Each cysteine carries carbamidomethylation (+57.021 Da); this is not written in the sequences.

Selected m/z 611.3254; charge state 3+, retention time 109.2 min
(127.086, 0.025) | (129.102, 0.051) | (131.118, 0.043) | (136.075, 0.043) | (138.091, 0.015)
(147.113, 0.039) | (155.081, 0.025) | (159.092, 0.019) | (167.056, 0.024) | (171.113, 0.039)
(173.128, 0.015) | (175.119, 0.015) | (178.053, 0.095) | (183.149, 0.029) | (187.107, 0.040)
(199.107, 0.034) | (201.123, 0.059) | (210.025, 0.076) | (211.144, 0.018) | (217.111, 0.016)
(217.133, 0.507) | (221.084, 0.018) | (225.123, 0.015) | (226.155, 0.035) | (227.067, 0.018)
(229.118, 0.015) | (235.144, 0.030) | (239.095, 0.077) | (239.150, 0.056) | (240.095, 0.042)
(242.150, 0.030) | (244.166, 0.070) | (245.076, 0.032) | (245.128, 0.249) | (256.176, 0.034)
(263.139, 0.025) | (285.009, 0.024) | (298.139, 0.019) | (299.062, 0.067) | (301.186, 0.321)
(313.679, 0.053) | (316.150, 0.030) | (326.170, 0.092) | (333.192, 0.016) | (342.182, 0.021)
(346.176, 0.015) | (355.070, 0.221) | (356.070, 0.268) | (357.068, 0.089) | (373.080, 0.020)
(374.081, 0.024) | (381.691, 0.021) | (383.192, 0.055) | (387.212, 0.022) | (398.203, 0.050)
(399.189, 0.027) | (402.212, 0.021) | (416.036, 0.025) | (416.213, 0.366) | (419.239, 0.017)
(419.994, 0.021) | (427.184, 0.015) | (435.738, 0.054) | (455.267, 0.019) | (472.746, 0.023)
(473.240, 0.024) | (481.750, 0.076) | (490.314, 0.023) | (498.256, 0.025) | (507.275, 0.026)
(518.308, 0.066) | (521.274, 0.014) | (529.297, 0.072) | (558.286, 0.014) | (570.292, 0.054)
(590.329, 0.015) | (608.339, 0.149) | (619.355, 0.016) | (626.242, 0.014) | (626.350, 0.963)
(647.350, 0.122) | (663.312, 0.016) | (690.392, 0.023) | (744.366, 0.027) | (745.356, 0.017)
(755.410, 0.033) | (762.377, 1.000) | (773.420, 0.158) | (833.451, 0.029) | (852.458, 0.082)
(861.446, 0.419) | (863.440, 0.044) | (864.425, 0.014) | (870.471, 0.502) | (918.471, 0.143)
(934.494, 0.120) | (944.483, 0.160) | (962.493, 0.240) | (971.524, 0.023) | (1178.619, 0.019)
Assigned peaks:
| m/z | ion |
|---|---|
| 147.113 | y1+ +K |
| 244.166 | y2+ +P |
| 301.186 | y3+ +G |
| 416.213 | y4+ +N[Deamidated] |
| 529.297 | y5+ +L |
| 626.350 | y6+ +P |
| 313.679 | y6++ |
| 773.420 | y7+ +F |
| 387.212 | y7++ |
| 870.471 | y8+ +P |
| 435.738 | y8++ |
| 971.524 | y9+ +T |
| 256.176 | b2+ +VR |
| 419.239 | b3+ +Y |
| 518.308 | b4+ +V |
| 647.350 | b5+ +E |
| 762.377 | b6+ +D |
| 381.691 | b6++ |
| 861.446 | b7+ +V |
| 962.493 | b8+ +T |
| 481.750 | b8++ |
| 129.102 | y1-H2O+ |
| 226.155 | y2-H2O+ |
| 398.203 | y4-H2O+ |
| 399.189 | y4-NH3+ |
| 239.150 | b2-NH3+ |
| 402.212 | b3-NH3+ |
| 744.366 | b6-H2O+ |
| 745.356 | b6-NH3+ |
| 944.483 | b8-H2O+ |
| 472.746 | b8-H2O++ |
| 473.240 | b8-NH3++ |
| 521.274 | b9-H2O++ |
| 490.314 | a4+ |
| 619.355 | a5+ |
| 833.451 | a7+ |
| 934.494 | a8+ |
| 127.086 | GP-CO internal |
| 155.081 | GP internal |
| 171.113 | TP-CO internal |
| 173.128 | VT-CO internal |
| 183.149 | PL-CO internal |
| 199.107 | TP internal |
| 201.123 | VT internal |
| 211.144 | PL internal |
| 217.133 | PF-CO internal |
| 227.067 | ED-H2O internal |
| 229.118 | VE internal |
| 235.144 | YV-CO internal |
| 245.076 | ED internal |
| 245.128 | PF internal |
| 263.139 | YV internal |
| 298.139 | DVT-H2O internal |
| 316.150 | DVT internal |
| 326.170 | PLN[Deamidated] internal |
| 342.182 | PFP internal |
| 346.176 | TPF internal |
| 383.192 | PLN[Deamidated]G internal |
| 455.267 | PFPL internal |
| 570.292 | PFPLN[Deamidated] internal |
| 136.075 | imm(Y) |
Sequence: VRYVEDVTPFPLN[Deamidated]GPK
Match confidence: secure
Elemental formula: C85H130N20O25 | Mass error: +1.5 ppm | Matched intensity: 78% | Cleavages seen: 14 of 15 | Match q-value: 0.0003 | Source protein: Uncharacterized protein (LtaPh_0503500, A0A640K7X8) | Residues: 353-368 | Observed mass: 1830.954 Da

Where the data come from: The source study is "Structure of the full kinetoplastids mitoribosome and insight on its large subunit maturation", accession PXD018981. Species listed for the study: Leishmania tarentolae and Trypanosoma cruzi cruzi. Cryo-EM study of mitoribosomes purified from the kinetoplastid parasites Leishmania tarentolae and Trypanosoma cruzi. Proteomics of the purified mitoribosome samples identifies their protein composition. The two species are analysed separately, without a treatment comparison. Proteolytic enzyme: trypsin. Note that the data were acquired on Q Exactive with HCD fragmentation.